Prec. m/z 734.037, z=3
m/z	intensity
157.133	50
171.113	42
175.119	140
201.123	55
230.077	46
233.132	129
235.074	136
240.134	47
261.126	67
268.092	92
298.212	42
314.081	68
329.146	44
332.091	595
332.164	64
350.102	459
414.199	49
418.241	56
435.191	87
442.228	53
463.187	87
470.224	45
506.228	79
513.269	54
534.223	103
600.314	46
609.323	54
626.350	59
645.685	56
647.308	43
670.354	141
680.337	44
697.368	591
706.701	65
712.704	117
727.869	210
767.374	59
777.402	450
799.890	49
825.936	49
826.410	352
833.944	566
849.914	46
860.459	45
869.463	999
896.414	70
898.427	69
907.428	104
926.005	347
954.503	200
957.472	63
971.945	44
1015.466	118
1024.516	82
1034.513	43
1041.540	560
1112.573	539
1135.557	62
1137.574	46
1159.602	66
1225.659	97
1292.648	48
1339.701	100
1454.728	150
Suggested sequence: N[Deamidated]SM[Oxidation]IALVDNLASKEPYYVR
Match confidence: 98%
PTMs: deamidation on N1 and oxidation on M3; Calculated monoisotopic mass: 2199.0882 Da; Explained intensity: 83%; Bonds covered: 14 of 18; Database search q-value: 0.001; Measured neutral mass: 2199.089 Da
Interpreted peaks:
mz,ion
869.463,y15^2+
332.091,b3-H2O
697.368,y5
833.944,y14^2+
1041.540,y8
1112.573,y9
350.102,b3
777.402,y13^2+
826.410,y6
926.005,y16^2+
727.869,y12^2+
954.503,y7
1454.728,y12
670.354,y11^2+
175.119,y1
235.074,internal SM[Oxidation]
233.132,internal M[Oxidation]I-CO
712.704,precursor-CH4SO^3+
534.223,b5
1339.701,y11
1225.659,y10
435.191,a4
463.187,b4
1024.516,y8-NH3
506.228,a5
261.126,internal M[Oxidation]I
332.164,internal M[Oxidation]IA
442.228,internal LVDN
414.199,internal DNLA
600.314,y4
230.077,internal DN
470.224,b5-CH4SO
860.459,y15-H2O^2+
680.337,y5-NH3
329.146,internal VDN
647.308,b6
298.212,internal IAL

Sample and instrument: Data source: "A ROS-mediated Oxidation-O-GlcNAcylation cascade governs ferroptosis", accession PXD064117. Species of origin: Homo sapiens. The study examines how ferroptosis-induced reactive oxygen species oxidise and activate O-GlcNAc transferase (OGT), which O-GlcNAcylates FOXK2 to drive SLC7A11 transcription and ferroptosis resistance in hepatocellular carcinoma. Immunoprecipitated FOXK2 and gel-purified OGT were digested and analysed by LC-MS/MS to map O-GlcNAcylation and oxidation sites. Experimental condition: material: gel band of OGT protein; extract: SDS-PAGE in-gel trypsin digest. Proteolysis: trypsin. Run on Orbitrap Fusion Lumos, fragmented with HCD.